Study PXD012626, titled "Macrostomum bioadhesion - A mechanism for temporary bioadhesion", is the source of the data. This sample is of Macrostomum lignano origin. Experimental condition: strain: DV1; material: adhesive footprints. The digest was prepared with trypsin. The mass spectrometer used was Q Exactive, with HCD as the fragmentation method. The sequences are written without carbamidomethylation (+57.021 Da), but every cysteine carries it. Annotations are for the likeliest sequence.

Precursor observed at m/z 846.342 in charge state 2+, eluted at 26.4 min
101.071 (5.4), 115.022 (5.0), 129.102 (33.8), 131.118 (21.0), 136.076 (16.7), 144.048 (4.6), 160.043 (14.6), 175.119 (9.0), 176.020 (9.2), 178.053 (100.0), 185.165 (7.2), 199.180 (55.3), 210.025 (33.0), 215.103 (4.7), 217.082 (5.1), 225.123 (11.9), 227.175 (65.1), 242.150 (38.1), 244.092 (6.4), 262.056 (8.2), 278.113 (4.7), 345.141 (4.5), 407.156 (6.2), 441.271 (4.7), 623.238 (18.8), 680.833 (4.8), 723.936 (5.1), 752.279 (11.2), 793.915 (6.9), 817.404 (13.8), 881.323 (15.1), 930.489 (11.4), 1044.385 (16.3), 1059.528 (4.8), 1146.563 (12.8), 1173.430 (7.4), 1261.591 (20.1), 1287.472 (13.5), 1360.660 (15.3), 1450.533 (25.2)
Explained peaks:
175.119  y1+
623.238  y5+
752.279  y6+
881.323  y7+
1044.385  y8+
1173.430  y9+
1287.472  y10+
1450.533  y11+
242.150  b2+
225.123  b2-NH3+
407.156  internal YNE
101.071  Imm-Q
136.076  Imm-Y
Matches:
1. IQYNEYEEGCACR | secure, 99%
Monoisotopic mass: 1690.6716 Da
Intensity explained: 29%
Neutral mass: 1690.669 Da
Order taken from the database: I1-Q2, G9-C12